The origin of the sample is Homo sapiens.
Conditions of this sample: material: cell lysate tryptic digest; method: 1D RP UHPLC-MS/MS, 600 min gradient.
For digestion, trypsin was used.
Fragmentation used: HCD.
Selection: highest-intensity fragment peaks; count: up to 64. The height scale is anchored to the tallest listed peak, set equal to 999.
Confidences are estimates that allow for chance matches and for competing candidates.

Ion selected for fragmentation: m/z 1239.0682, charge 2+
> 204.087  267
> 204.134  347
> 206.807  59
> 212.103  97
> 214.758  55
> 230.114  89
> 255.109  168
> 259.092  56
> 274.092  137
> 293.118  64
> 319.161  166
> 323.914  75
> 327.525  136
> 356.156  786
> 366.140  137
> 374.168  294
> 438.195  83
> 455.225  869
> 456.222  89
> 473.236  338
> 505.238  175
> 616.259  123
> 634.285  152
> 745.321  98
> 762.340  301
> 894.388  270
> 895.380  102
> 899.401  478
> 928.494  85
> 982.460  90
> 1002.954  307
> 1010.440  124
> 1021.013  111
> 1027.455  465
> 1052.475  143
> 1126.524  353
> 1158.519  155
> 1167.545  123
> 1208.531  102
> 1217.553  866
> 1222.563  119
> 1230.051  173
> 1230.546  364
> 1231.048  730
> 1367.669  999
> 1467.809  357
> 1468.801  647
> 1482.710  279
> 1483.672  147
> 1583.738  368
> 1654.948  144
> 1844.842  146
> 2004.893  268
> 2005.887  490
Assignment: [Carbamyl]-TQTVC[Carbamidomethyl]NFTDGALVQHQEWDGK
Conf.: confident, 99%
Molecular formula: C105H157N31O37S | Theoretical neutral mass: 2476.1077 Da | Intensity explained: 71% | Residues the ladder does not order: T1-T3, N6-F7, G10-L12, G20-K21
Ion assignments:
204.134 y2
212.103 QT-H2O internal
230.114 QT internal
255.109 b2-H2O
319.161 y3
356.156 b3-H2O
374.168 b3
455.225 b4-H2O
473.236 b4
505.238 y4
634.285 y5
745.321 y6-NH3
762.340 y6
894.388 b7
899.401 y7
1002.954 y17 2+
1010.440 y8-NH3
1027.455 y8
1052.475 y18 2+
1126.524 y9
1158.519 y20-NH3 2+
1222.563 y10-NH3
1230.051 precursor-H2O 2+
1230.546 precursor-NH3 2+
1231.048 precursor-NH3 2+ M+1
1367.669 y12
1482.710 y13
1583.738 y14
1844.842 y16
2004.893 y17
2005.887 y17 M+1